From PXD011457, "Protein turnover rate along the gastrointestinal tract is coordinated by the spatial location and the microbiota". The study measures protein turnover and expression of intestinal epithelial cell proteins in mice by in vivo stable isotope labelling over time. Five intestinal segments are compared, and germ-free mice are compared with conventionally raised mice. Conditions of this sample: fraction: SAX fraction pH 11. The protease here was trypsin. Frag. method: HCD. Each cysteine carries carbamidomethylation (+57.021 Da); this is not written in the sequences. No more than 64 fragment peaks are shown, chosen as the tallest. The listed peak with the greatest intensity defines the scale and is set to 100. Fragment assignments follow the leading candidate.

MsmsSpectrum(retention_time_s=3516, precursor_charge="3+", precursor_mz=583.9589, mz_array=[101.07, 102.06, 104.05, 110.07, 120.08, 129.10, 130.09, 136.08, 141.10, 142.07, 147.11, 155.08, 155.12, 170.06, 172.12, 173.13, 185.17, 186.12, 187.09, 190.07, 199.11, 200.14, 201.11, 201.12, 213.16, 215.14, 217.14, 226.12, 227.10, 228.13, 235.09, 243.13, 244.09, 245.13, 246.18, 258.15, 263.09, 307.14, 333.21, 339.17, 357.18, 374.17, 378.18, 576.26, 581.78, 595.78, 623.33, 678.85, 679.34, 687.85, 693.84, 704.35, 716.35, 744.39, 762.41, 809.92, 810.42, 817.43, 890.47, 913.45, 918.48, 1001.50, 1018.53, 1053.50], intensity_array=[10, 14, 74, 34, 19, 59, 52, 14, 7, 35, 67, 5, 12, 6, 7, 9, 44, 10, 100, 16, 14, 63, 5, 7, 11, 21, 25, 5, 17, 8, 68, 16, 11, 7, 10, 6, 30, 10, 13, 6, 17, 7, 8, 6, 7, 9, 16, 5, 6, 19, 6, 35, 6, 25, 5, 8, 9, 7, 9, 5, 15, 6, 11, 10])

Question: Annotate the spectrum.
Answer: 147.11: y1; 246.18: y2; 333.21: y3; 762.41: y7; 890.47: y8; 1018.53: y9; 623.33: y11++; 687.85: y12++; 744.39: y13++; 809.92: y14++; 263.09: b2; 129.10: y1-H2O; 130.09: y1-NH3; 1001.50: y9-NH3; 678.85: y12-H2O++; 679.34: y12-NH3++; 235.09: a2; 339.17: internal-LEN-H2O; 357.18: internal-LEN; 374.17: internal-MLE; 101.07: immonium Q; 102.06: immonium E; 104.05: immonium M; 810.42: y14++ 13C

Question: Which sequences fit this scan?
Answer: MMLENLQQRSGESVK
Certainty: 0.99

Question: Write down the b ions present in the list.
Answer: b2.